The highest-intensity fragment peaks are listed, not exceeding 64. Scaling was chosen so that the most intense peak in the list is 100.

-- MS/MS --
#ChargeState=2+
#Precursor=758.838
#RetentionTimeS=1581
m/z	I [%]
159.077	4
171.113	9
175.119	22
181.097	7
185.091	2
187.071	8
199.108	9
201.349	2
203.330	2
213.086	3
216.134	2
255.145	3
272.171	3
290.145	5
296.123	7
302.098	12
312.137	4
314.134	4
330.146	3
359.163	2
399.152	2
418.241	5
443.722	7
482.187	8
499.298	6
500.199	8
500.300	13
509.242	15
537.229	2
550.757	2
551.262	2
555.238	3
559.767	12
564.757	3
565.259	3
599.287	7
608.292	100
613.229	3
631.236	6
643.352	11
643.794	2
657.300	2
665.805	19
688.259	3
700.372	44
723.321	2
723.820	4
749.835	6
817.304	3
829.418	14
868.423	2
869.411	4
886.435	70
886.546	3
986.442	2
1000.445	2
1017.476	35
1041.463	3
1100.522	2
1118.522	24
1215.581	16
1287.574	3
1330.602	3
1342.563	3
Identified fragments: 175.119 = y1 +R, 290.145 = y2 +D, 418.241 = y3 +K, 643.352 = y5 +PQ, 700.372 = y6 +G, 829.418 = y7 +E, 886.435 = y8 +G, 443.722 = y8 2+, 1017.476 = y9 +M, 509.242 = y9 2+, 1118.522 = y10 +T, 559.767 = y10 2+, 1215.581 = y11 +P, 608.292 = y11 2+, 1330.602 = y12 +D, 665.805 = y12 2+, 723.321 = y13 2+ +D, 187.071 = b2 +AD, 302.098 = b3 +D, 399.152 = b4 +P, 500.199 = b5 +T, 631.236 = b6 +M, 688.259 = b7 +G, 817.304 = b8 +E, 1342.563 = b13, 868.423 = y8-H2O, 869.411 = y8-NH3, 1000.445 = y9-NH3, 1100.522 = y10-H2O, 550.757 = y10-H2O 2+, 599.287 = y11-H2O 2+, 482.187 = b5-H2O, 613.229 = b6-H2O, 159.077 = a2, 749.835 = p-H2O 2+, 171.113 = int(PT-CO), 181.097 = int(PT-H2O), 185.091 = int(DP-CO), 199.108 = int(PT), 213.086 = int(DP), 296.123 = int(DPT-H2O), 312.137 = int(PTM-H2O), 314.134 = int(DPT), 330.146 = int(PTM)
Ranked matches:
1. ADDPTMGEGPQKDR: 99%
Mods: none | Molecular formula: C60H97N19O25S | Bonds covered: 12 of 13 | Source protein: Sec1-like protein (O62547) | Location: 211-224

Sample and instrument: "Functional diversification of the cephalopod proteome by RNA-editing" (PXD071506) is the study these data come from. Species in the dataset: Homo sapiens and Doryteuthis pealeii. Multi-protease digestion for abundance proteomics, phosphopeptide enrichment, and solvent-shift protein stability assays; LC-MS/MS on an Orbitrap Exploris 480. Proteins were proteolysed with trypsin. The instrument in this experiment was Orbitrap Exploris 480; ions were fragmented by HCD.